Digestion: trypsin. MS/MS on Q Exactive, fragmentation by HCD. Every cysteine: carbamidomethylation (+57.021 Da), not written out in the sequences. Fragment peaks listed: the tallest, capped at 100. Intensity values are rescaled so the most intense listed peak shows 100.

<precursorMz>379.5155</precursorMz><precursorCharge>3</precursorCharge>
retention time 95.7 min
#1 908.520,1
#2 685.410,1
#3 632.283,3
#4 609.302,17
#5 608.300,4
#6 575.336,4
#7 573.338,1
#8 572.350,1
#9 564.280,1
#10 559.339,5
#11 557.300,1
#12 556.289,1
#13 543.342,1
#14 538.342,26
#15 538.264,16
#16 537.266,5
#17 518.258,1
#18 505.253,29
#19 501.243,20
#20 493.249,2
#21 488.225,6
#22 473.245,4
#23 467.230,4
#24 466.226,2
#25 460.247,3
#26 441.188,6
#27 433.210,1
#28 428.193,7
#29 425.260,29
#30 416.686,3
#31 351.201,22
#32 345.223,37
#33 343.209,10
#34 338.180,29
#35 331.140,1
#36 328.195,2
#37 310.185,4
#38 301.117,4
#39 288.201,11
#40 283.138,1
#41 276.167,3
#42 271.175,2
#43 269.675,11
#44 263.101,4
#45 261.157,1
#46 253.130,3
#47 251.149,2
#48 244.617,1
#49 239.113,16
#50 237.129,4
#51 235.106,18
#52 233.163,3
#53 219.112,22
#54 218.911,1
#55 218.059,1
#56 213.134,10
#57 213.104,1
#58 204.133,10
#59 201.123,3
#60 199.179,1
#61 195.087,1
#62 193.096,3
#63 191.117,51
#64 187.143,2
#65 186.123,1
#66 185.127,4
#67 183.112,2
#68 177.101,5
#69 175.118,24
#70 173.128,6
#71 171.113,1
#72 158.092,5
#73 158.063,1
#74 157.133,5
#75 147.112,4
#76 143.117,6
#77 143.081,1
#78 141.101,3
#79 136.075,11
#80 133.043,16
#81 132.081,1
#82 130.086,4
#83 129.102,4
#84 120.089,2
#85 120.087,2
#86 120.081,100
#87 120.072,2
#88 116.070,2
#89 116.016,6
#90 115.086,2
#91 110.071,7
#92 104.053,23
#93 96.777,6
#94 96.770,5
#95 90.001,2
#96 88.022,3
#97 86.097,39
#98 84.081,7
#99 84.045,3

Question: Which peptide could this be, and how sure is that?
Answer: {"THVYMCGLR": 0.99}

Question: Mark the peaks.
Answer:
y1: 175.118
y2: 288.201
y3: 345.223
y4: 505.253
y4^2+: 253.130
b2: 239.113
b3: 338.180
b4: 501.243
b5: 632.283
y1-NH3: 158.092
y2-NH3: 271.175
y3-NH3: 328.195
y4-NH3: 488.225
y4-NH3^2+: 244.617
a3: 310.185
a4: 473.245
internal CGL: 331.140
immonium L/I: 86.097
immonium M: 104.053
immonium H: 110.071
immonium C(cam): 133.043
immonium Y: 136.075

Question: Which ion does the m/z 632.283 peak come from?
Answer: The signal at m/z 632.283 is annotated b5: the first 5 residues (THVYM), charge 1+.

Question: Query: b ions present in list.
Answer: b2, b3, b4 and b5.

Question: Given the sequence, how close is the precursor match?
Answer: The calculated m/z comes out at 379.5162, for an error of -1.8 ppm.

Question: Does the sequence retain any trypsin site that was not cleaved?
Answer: Count: 0.